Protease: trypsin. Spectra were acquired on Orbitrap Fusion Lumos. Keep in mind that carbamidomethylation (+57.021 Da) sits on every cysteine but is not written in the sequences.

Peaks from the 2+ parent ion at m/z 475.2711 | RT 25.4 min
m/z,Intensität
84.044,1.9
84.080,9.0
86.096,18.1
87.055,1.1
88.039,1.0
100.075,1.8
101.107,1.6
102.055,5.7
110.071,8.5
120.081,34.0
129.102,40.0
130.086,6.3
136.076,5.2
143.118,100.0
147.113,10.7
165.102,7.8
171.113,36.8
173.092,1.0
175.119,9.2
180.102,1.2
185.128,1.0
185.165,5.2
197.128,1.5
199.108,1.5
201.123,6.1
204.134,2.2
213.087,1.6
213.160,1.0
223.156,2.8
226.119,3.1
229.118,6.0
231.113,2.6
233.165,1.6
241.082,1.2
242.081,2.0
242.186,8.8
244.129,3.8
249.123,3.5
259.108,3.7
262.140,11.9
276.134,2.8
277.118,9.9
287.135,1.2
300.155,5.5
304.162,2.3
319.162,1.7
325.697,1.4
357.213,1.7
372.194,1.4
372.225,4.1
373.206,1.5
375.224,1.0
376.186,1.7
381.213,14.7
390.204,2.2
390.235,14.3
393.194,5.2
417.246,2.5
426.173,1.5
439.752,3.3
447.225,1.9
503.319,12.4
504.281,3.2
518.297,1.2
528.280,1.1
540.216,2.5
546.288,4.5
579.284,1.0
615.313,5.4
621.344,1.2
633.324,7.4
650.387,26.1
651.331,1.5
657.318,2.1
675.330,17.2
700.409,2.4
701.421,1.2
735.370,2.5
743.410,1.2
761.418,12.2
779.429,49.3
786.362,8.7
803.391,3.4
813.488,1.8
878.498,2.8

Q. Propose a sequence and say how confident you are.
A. AVEFLKDK
ID confidence: 99%

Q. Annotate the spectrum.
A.
84.044 → Imm-E-H2O
84.080 → Imm-K-NH3
86.096 → Imm-L/I
88.039 → Imm-D
101.107 → Imm-K
102.055 → Imm-E
120.081 → Imm-F
129.102 → y1-H2O+
130.086 → y1-NH3+
143.118 → a2+
147.113 → y1+
171.113 → b2+
201.123 → int(VE-CO)
229.118 → int(VE)
242.186 → int(LK)
244.129 → y2-H2O+
249.123 → int(EF-CO)
259.108 → int(EF-H2O)
262.140 → y2+
277.118 → int(EF)
300.155 → b3+
325.697 → y5++
357.213 → int(LKD)
372.194 → int(EFL-H2O)
372.225 → y3-H2O+
373.206 → y3-NH3+
376.186 → int(VEF)
381.213 → y6-H2O++
390.204 → int(EFL)
390.235 → y3+
439.752 → y7++
447.225 → b4+
503.319 → y4+
504.281 → int(FLKD)
518.297 → int(EFLK)
650.387 → y5+
761.418 → y6-H2O+
779.429 → y6+
878.498 → y7+
Probably co-isolated: FQEELER, charge 2, m/z 475.73; its peaks: y1+ 175.119, b2+ 276.134, y2+ 304.162, y3+ 417.246, y4+ 546.288, y5+ 675.330, y6+ 803.391